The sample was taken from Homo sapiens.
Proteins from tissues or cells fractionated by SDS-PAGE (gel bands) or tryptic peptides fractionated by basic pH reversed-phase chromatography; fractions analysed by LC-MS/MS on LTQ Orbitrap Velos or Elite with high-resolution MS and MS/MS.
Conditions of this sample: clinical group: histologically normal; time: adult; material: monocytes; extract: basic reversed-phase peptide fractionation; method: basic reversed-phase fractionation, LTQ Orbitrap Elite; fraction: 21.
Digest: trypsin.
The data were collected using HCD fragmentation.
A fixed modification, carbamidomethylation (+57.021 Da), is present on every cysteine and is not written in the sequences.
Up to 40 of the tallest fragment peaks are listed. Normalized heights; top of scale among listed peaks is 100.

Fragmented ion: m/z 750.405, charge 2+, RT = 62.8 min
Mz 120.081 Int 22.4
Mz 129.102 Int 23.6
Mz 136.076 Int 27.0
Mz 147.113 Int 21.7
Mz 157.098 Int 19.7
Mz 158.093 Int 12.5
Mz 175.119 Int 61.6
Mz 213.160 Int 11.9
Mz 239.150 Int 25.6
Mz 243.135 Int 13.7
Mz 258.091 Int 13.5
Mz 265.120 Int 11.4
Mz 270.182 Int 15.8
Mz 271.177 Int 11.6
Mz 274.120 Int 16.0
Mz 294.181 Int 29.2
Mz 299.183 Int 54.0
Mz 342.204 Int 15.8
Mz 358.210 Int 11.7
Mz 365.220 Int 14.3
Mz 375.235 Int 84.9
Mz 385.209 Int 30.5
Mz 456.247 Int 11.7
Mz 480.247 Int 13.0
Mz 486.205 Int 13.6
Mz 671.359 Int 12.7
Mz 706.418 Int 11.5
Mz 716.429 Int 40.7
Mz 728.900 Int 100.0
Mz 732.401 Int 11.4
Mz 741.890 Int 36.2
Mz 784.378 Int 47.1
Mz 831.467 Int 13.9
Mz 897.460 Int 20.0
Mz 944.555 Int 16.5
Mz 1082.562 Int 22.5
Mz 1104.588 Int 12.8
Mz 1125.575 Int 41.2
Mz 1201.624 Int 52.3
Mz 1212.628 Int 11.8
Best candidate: (+43.01)-VRPCIDLIDSLR, 0.99
Mods: carbamylation on the N-terminus | Chemical formula: C63H110N20O20S | Calculated mass: 1498.7926 Da | Intensity explained: 54% | Backbone bonds with an ion: 8 of 11
Explained peaks:
  175.119 y1
  375.235 y3
  716.429 y6
  831.467 y7
  944.555 y8
  1104.588 y9
  1201.624 y10
  299.183 b2
  784.378 b6
  897.460 b7
  1125.575 b9
  158.093 y1-NH3
  271.177 y2-NH3
  358.210 y3-NH3
  741.890 prec-NH3^2+
  258.091 int PC
  342.204 int IDL
  486.205 int PCID